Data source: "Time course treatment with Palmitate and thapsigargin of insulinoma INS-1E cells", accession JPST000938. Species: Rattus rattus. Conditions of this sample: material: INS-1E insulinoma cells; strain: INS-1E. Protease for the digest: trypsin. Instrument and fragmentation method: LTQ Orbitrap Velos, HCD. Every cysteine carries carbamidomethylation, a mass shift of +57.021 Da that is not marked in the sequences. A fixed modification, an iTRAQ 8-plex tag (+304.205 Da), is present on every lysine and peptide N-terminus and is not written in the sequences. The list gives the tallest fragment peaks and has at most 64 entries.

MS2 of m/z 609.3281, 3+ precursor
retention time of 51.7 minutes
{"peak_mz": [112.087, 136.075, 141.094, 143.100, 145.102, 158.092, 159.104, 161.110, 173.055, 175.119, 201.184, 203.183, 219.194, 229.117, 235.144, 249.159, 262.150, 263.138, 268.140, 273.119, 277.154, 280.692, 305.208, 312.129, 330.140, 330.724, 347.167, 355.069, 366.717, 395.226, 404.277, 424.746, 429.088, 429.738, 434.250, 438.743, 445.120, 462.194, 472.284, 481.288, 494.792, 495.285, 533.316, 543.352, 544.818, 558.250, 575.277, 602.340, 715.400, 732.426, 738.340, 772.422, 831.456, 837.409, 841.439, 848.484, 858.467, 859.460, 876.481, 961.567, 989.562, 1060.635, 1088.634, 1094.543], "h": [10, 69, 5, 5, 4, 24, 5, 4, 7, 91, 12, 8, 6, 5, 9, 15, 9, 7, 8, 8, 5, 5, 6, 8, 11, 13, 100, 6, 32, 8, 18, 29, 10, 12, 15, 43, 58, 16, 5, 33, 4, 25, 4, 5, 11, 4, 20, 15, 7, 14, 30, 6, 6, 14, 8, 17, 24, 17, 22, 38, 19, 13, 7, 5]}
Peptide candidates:
  VRGDGSIVYLDGDR, 99%
Mods: only the fixed ones; Formula: C71[13C]7H128N23[15N]O26; Theoretical neutral mass: 1824.9637 Da; Mass error: -0.7 ppm; Share of listed intensity explained: 74%; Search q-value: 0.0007; Protein match: Deubiquitinating protein VCPIP1 (Vcpip1, Q8CF97); Observed mass: 1824.962 Da; Order not fixed by the main ion series: G3-D4, G12-D13
Peak labels: 175.119: y1, 347.167: y3, 462.194: y4, 575.277: y5, 738.340: y6, 837.409: y7, 1094.543: y10, 404.277: b1, 280.692: b2++, 732.426: b4, 366.717: b4++, 395.226: b5++, 876.481: b6, 438.743: b6++, 989.562: b7, 495.285: b7++, 1088.634: b8, 544.818: b8++, 158.092: y1-NH3, 273.119: y2-NH3, 330.140: y3-NH3, 558.250: y5-NH3, 543.352: b2-NH3, 715.400: b4-NH3, 772.422: b5-NH3, 858.467: b6-H2O, 859.460: b6-NH3, 429.738: b6-H2O++, 848.484: a6, 961.567: a7, 1060.635: a8, 173.055: int. GD, 229.117: int. LD, 235.144: int. VY-CO, 249.159: int. YL-CO, 263.138: int. VY, 277.154: int. YL, 112.087: Imm-R-NH3, 136.075: Imm-Y, 305.208: tag ion